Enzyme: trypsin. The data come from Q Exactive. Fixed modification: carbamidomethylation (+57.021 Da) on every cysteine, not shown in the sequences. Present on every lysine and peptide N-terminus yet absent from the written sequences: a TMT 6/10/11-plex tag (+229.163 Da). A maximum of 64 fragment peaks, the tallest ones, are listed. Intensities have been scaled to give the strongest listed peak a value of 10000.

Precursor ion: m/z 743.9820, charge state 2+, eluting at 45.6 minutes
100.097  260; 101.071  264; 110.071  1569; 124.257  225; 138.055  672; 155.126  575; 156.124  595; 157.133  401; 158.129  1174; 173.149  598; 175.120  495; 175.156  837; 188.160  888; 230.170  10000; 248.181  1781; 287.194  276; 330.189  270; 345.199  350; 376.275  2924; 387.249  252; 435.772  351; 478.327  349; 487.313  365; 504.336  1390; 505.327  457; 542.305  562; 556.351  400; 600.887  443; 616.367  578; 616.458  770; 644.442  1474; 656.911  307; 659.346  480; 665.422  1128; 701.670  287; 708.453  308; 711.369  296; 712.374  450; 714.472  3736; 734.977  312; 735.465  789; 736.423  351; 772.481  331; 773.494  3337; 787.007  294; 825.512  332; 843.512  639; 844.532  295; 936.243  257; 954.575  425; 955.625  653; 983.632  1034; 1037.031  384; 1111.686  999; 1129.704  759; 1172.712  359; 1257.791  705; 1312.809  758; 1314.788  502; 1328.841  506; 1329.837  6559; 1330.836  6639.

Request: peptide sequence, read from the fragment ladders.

Precursor record: m/z 743.9820 | charge 2+ | neutral mass 1485.949 Da.

y series, read from the C-terminus, beginning at water plus a proton (19.018):
y1 376.275: +357.257 = K(+229.16)
y2 504.336: +128.061 = Q
y4 714.472: +210.136 = a gap consistent with L/I + P
y5 843.512: +129.040 = E
Mass difference, last y ion to MH+: 643.44 = a gap consistent with G + K(+229.16), after taking off the terminal +229.16

Take a proton (1.007) as the start and read the b series from the N-terminus:
b1 287.194: +286.187 = G with the terminal +229.16
b2 644.442: +357.248 = K(+229.16)
b3 773.494: +129.052 = E
b5 983.632: +210.138 = a gap consistent with L/I + P
b6 1111.686: +128.054 = Q
From the final b ion to the whole peptide (MH+ minus water): 357.26 = K(+229.16)

From these steps alone: GKE<210.138>QK.

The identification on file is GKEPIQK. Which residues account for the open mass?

The gap of 210.138 is PI, calculated 210.137.
Total: 1485.949 Da calculated, 1485.949 Da from the precursor.

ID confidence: near certain, 99%
Interpreted peaks: Q immonium at 101.071, intact tag at 230.170, b1+ at 287.194, y1+ at 376.275, b4++ at 435.772, y2-NH3+ at 487.313, y2+ at 504.336, b6++ at 556.351, y6++ at 600.887, a2+ at 616.458, b2+ at 644.442, y4+ at 714.472, prec-H2O++ at 734.977, prec-NH3++ at 735.465, b3+ at 773.494, y5-H2O+ at 825.512, y5+ at 843.512, b5+ at 983.632, b6+ at 1111.686